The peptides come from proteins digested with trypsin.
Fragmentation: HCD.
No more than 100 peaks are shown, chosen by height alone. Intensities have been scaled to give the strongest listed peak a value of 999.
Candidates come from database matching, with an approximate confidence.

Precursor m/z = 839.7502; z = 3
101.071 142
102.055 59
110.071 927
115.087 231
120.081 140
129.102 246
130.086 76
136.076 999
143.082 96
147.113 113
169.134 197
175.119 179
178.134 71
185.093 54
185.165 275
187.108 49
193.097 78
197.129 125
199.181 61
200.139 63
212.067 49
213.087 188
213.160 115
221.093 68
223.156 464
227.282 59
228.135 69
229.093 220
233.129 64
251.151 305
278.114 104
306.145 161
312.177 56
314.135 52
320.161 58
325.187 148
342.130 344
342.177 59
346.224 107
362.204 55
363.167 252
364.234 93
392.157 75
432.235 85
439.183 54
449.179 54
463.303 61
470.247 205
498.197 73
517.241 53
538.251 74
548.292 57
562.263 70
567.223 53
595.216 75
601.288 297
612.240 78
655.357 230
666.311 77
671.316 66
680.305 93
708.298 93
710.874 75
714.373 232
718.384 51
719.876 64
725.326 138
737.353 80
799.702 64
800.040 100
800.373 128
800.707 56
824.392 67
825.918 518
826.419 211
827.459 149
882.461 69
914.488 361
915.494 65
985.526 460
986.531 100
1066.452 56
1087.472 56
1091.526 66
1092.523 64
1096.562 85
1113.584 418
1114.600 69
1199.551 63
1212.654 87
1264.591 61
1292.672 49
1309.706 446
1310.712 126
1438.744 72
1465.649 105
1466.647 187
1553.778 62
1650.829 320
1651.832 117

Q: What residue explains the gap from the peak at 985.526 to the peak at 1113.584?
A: Spacing 128.058 -> glutamine (Q), residue mass 128.059.

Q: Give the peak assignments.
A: 101.071 [imm. Q], 102.055 [imm. E], 110.071 [imm. H], 115.087 [a1], 136.076 [imm. Y], 143.082 [b1], 169.134 [int PV-CO], 175.119 [y1], 185.093 [int PD-CO], 193.097 [int YG-CO], 197.129 [int PV], 200.139 [int NI-CO], 213.087 [int PD], 221.093 [int YG], 228.135 [int NI], 229.093 [int NN], 278.114 [int YN], 306.145 [b2], 312.177 [y2], 325.187 [int NIP], 342.130 [int PDE], 342.177 [int NNI], 363.167 [b3], 392.157 [int YNN], 439.183 [int PDEP], 449.179 [int GYNN], 470.247 [y4], 498.197 [int YGYN], 538.251 [int PDEPV], 548.292 [y10-H2O²⁺], 601.288 [y5], 655.357 [y12²⁺], 666.311 [int PDEPVQ], 710.874 [y13-H2O²⁺], 714.373 [y6], 719.876 [y13²⁺], 825.918 [y15²⁺], 826.419 [y15²⁺+i], 827.459 [y7], 882.461 [y16²⁺], 914.488 [y8], 915.494 [y8+i], 985.526 [y9], 986.531 [y9+i], 1096.562 [y10-NH3], 1113.584 [y10], 1212.654 [y11], 1292.672 [y12-NH3], 1309.706 [y12], 1310.712 [y12+i], 1438.744 [y13], 1553.778 [y14], 1650.829 [y15], 1651.832 [y15+i]

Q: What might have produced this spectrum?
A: [Carbamyl]-VYGYNNIPDEPVQASLIMGTHR
Reliability: high

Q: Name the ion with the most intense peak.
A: The peak at m/z 136.076 is the ion imm. Y, which here means the immonium ion of tyrosine.

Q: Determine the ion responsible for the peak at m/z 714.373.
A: m/z 714.373 is labelled y6, which refers to the last 6 residues (IMGTHR), charge 1+.